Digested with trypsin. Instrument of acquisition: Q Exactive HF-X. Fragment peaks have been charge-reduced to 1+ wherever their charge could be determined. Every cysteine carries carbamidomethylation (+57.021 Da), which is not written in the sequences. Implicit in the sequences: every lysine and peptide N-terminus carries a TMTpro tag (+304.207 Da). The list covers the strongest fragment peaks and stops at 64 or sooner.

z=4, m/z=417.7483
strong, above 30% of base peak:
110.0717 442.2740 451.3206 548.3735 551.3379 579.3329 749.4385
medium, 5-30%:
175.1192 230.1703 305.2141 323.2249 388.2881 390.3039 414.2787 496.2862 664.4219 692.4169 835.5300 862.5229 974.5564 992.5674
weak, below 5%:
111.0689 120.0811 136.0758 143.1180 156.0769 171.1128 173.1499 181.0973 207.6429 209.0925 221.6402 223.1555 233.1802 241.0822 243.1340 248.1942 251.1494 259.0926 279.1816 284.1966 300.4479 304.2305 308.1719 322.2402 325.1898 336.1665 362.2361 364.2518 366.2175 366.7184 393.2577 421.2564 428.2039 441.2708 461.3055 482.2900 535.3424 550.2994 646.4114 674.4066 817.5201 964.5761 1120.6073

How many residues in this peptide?
Peptide length = 9 residues.

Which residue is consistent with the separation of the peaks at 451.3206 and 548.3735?
The gap is 97.0529, which matches proline (P), residue mass 97.0528.

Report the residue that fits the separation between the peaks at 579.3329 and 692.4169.
Between the peaks lies a gap of 113.0840, matching leucine or isoleucine (L/I), for which the residue mass is 113.0841.

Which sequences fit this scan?
HHLGLEEPK (very strong)

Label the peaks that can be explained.
mz,ion
110.0717,H immonium
143.1180,int. LG-CO
171.1128,int. LG
221.6402,b1^2
223.1555,int. HL-CO
241.0822,int. EE-H2O
243.1340,int. LE
251.1494,int. HL
259.0926,int. EE
284.1966,int. LGL
305.2141,cleaved tag
308.1719,int. HLG
366.2175,b4-H2O^2
414.2787,a1
421.2564,int. HLGL
442.2740,b1
451.3206,y1
496.2862,b6^2
548.3735,y2
551.3379,a2
579.3329,b2
664.4219,a3
674.4066,b3-H2O
692.4169,b3
749.4385,b4
862.5229,b5
1120.6073,b7

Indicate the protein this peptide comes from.
Insulin-like growth factor-binding protein 2 (IGFBP2, P18065), residues 208 to 216.

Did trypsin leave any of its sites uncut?
Zero.